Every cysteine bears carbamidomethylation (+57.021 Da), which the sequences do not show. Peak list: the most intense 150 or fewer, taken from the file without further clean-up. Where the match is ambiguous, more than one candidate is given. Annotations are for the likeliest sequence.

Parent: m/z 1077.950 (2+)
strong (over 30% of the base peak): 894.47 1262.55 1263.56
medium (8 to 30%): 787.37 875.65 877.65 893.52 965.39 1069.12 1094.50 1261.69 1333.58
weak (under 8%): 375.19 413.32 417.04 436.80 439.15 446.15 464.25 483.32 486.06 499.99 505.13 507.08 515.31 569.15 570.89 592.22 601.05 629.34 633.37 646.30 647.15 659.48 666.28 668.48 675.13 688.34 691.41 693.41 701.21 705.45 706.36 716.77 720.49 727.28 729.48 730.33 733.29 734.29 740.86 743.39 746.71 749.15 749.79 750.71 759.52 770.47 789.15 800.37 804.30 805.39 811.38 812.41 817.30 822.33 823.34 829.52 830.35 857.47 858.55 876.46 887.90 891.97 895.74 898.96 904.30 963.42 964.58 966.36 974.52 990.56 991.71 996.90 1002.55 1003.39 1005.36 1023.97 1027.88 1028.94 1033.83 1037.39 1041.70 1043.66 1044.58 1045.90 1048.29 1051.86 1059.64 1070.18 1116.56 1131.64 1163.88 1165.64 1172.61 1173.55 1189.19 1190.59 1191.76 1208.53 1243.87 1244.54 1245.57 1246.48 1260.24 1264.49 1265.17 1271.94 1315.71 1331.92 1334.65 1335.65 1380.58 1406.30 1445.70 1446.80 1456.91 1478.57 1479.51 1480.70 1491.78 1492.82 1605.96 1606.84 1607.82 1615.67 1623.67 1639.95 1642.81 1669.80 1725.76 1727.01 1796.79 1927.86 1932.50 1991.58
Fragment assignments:
y8	894.47
y9	965.39
y10	1094.50
y11	1165.64
y12	1262.55
y13	1333.58
y15	1491.78
y19^2+	964.58
b3	375.19
b8	822.33
b9	893.52
b10	990.56
b12	1190.59
b13	1261.69
b15	1445.70
y6-17	693.41
b7-17	734.29
b8-18	804.30
b9-18	875.65
b12-18	1172.61
b12-17	1173.55
parent-18^2+	1069.12
b8 M+1	823.34
y9 M+1	966.36
b10 M+1	991.71
b12 M+1	1191.76
y12 M+1	1263.56
y13 M+1	1334.65
b15 M+1	1446.80
y15 M+1	1492.82
Interpretation: QVM(+15.99)ASMSAAPAEAPSCACGDK (highly likely); or QVMASM(+15.99)SAAPAEAPSCACGDK (less likely)
The doubt is over which residue is modified.
Modifications: oxidation on M3
Calculated mass: 2153.8850 Da
Taxon: Eubacterium limosum
Order not fixed by the main ion series: Q1-V2, A4-M6, S7-A8, P14-S15, C16-K21

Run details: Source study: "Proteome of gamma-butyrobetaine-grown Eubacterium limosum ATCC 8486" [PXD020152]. The specimen is from Eubacterium limosum. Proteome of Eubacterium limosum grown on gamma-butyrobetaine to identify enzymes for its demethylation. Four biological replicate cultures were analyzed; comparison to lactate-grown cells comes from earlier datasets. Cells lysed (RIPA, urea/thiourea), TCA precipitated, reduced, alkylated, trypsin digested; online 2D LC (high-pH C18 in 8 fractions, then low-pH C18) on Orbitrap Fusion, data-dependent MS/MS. Proteins were cut into peptides with trypsin. What were the spectra measured on? Orbitrap Fusion. MS2 resolution: low (0.5 m/z tolerance).